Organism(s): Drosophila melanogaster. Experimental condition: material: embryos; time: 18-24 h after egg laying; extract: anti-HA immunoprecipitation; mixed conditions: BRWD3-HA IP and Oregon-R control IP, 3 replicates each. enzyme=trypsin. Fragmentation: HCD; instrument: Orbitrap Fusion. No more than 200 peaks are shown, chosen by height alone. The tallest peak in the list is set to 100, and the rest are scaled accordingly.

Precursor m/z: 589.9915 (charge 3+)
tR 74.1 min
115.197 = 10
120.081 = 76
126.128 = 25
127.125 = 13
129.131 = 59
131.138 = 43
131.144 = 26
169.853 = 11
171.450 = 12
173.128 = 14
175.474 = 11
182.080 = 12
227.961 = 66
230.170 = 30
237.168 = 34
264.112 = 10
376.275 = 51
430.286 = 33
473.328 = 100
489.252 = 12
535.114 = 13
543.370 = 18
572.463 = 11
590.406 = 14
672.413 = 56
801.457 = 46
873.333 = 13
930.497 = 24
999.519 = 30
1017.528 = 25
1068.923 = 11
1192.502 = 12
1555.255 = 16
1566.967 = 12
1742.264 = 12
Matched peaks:
376.275 y1
473.328 y2
237.168 y2++
430.286 b2
543.370 b3
672.413 b4
801.457 b5
930.497 b6
1017.528 b7
999.519 b7-H2O
120.081 imm(F)
230.170 whole tag
126.128 tag reporter
127.125 tag reporter
129.131 tag reporter
131.138 tag reporter
131.144 tag reporter
Candidates:
#1 [TMT6plex]-SILEEESMFPK[TMT6plex], probability 0.99
Error: -0.2 ppm
Matched intensity: 72%
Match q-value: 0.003
Neutral mass: 1766.953 Da
Specificity: one end was not made by the enzyme